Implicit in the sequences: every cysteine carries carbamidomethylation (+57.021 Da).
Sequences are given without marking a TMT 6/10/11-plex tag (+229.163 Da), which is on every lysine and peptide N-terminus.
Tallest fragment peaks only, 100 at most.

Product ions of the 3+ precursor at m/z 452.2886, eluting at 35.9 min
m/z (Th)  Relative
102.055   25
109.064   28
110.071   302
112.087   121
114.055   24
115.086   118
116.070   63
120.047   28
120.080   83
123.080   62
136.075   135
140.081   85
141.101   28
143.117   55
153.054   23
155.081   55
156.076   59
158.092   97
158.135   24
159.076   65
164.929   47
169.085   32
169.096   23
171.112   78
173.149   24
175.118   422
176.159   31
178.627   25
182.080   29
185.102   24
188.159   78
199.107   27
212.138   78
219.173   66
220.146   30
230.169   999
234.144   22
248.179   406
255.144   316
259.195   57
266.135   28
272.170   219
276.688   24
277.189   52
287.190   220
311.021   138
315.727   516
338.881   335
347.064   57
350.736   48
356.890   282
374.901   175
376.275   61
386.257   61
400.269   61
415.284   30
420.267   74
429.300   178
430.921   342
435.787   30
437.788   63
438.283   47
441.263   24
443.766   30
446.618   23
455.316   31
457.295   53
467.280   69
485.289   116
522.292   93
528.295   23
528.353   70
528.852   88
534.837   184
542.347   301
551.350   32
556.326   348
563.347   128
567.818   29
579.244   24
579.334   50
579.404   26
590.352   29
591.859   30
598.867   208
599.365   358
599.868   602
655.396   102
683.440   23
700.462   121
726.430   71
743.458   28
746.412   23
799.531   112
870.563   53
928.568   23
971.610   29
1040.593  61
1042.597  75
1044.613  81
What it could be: {"GPTAVAKPR": "99%"}
Mods: only the fixed ones | Elemental formula: C55[13C]8H109N15[15N]2O15 | Theoretical neutral mass: 1353.8498 Da | Precursor mass error: -4.3 ppm | Share of listed intensity explained: 38% | Bonds covered: 8 of 8 | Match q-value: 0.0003 | Precursor neutral mass: 1353.844 Da | Residues the ladder does not order: none
Marked peaks: R-NH3 immonium at 112.087, y1-NH3+ at 158.092, y1+ at 175.118, cleaved tag at 230.169, y2-NH3+ at 255.144, a1+ at 259.195, y2+ at 272.170, b1+ at 287.190, y4++ at 350.736, y5++ at 400.269, y6++ at 435.787, a3+ at 457.295, b3-H2O+ at 467.280, b3+ at 485.289, y8++ at 534.837, b7++ at 542.347, b4+ at 556.326, b5+ at 655.396, y4-NH3+ at 683.440, y4+ at 700.462, b6+ at 726.430, y5+ at 799.531, y6+ at 870.563, y7+ at 971.610

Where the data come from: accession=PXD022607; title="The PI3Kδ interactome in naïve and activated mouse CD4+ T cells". Species: Mus musculus. Sample conditions: material: CD4+ T cell blasts; extract: streptavidin affinity purification; mixed: p110δ-AviTag vs control pull-down, unstimulated vs TCR-stimulated. Cleaved with trypsin. Fragment spectra were generated by HCD and measured on Q Exactive Plus.